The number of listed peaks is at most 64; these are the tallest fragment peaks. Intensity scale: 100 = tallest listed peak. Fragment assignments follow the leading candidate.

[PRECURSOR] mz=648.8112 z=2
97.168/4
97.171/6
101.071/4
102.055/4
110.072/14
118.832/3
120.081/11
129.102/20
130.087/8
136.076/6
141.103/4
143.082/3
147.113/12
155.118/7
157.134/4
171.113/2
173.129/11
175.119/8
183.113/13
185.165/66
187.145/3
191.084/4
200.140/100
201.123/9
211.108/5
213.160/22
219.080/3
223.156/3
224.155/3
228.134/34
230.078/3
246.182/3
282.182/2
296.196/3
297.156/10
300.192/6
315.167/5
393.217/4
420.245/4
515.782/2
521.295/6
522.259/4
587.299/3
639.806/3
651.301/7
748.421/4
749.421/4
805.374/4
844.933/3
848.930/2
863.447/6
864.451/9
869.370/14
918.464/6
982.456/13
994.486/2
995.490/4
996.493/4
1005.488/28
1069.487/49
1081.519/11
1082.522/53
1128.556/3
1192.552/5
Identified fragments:
immonium E 102.055
y(1)-H2O 129.102
y(1)-NH3 130.087
y(1) 147.113
a(2) 200.140
b(2)-NH3 211.108
b(2) 228.134
y(2) 246.182
b(3)-H2O 297.156
b(3) 315.167
y(3) 393.217
y(4) 522.259
y(5)-CH4SO 587.299
precursor-H2O++ 639.806
y(5) 651.301
y(6)-CH4SO 805.374
y(6) 869.370
y(7)-CH4SO 918.464
y(7) 982.456
y(8)-CH4SO 1005.488
y(8) 1069.487
Candidate: NLSLW(diox)EEM(ox)VK (90%)
Chemical formula: C56H89N13O20S | Monoisotopic mass: 1295.6068 Da | Precursor mass error: +0.8 ppm | Intensity explained: 49% | Bond coverage: 8 of 9 | Organism: Drosophila melanogaster

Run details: Sample species: Drosophila melanogaster. The sample: strain: S2R+; material: cells; genotype: control knockdown (lacZ dsRNA). Proteins were digested with trypsin. MS/MS on Q Exactive Plus, fragmentation by HCD.